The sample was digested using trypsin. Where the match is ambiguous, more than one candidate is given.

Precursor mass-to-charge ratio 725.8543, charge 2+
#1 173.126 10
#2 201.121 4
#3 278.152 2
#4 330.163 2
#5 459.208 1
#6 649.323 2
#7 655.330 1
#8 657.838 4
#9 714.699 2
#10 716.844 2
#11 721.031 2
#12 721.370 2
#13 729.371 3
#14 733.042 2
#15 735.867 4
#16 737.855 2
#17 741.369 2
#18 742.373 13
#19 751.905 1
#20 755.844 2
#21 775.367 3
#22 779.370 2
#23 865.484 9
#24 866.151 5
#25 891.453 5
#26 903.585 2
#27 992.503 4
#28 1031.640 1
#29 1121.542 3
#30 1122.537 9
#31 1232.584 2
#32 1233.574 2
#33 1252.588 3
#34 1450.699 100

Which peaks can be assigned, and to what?
p: 1450.699
a2: 173.126
y7: 891.453
y8: 992.503
b2: 201.121
y9: 1121.542
y10-NH3: 1233.574
b3: 330.163
p-H2O++: 716.844
y5: 649.323
y10-H2O: 1232.584
y2: 278.152
b4: 459.208
b6-H2O: 655.330

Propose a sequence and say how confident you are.
SIEETLEEEIMK (confident, 99%)

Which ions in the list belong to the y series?
y2, y5, y7, y8 and y9.